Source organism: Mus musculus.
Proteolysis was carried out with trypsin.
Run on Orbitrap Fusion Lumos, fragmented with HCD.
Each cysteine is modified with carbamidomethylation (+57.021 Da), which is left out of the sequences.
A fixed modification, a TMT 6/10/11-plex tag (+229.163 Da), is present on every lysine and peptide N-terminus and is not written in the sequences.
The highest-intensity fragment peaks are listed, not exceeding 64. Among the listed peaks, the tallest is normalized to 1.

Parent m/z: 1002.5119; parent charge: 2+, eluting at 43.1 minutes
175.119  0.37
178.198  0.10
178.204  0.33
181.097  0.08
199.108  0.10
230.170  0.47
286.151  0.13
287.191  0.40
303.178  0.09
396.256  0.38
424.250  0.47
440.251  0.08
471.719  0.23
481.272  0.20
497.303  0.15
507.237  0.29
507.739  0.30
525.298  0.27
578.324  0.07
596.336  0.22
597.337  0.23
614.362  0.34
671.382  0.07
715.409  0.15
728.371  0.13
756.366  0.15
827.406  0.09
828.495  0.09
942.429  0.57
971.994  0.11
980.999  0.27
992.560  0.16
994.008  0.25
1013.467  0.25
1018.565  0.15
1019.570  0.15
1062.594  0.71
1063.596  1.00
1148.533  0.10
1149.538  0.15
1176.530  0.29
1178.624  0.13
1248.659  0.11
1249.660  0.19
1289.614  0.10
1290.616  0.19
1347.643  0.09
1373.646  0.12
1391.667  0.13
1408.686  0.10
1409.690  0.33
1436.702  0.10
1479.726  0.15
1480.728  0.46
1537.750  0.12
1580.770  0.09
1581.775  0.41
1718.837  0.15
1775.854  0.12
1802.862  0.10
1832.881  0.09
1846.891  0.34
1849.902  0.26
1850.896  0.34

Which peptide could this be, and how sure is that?
GHTACADAYLTPTIQR 99%

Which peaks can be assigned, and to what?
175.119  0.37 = y1
178.198  0.10 = ?
178.204  0.33 = ?
181.097  0.08 = int TP-H2O
199.108  0.10 = int TP
230.170  0.47 = intact tag
286.151  0.13 = y2-NH3
287.191  0.40 = b1
303.178  0.09 = y2
396.256  0.38 = a2
424.250  0.47 = b2
440.251  0.08 = int PTIQ
471.719  0.23 = ?
481.272  0.20 = ?
497.303  0.15 = a3
507.237  0.29 = b8++
507.739  0.30 = b8++ iso1
525.298  0.27 = b3
578.324  0.07 = b4-H2O
596.336  0.22 = b4
597.337  0.23 = y5-NH3
614.362  0.34 = y5
671.382  0.07 = ?
715.409  0.15 = y6
728.371  0.13 = a5
756.366  0.15 = b5
827.406  0.09 = b6
828.495  0.09 = y7
942.429  0.57 = b7
971.994  0.11 = ?
980.999  0.27 = ?
992.560  0.16 = ?
994.008  0.25 = prec-NH3++
1013.467  0.25 = b8
1018.565  0.15 = ?
1019.570  0.15 = ?
1062.594  0.71 = y9
1063.596  1.00 = ?
1148.533  0.10 = a9
1149.538  0.15 = ?
1176.530  0.29 = b9
1178.624  0.13 = ?
1248.659  0.11 = y11
1249.660  0.19 = ?
1289.614  0.10 = b10
1290.616  0.19 = ?
1347.643  0.09 = ?
1373.646  0.12 = ?
1391.667  0.13 = y12-NH3
1408.686  0.10 = y12
1409.690  0.33 = ?
1436.702  0.10 = ?
1479.726  0.15 = y13
1480.728  0.46 = ?
1537.750  0.12 = ?
1580.770  0.09 = y14
1581.775  0.41 = ?
1718.837  0.15 = ?
1775.854  0.12 = ?
1802.862  0.10 = ?
1832.881  0.09 = ?
1846.891  0.34 = ?
1849.902  0.26 = ?
1850.896  0.34 = ?

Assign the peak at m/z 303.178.
m/z 303.178 is y2: the last 2 residues (QR), charge 1+.

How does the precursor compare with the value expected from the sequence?
The theoretical m/z is 1002.5122, which gives an error of -0.3 ppm.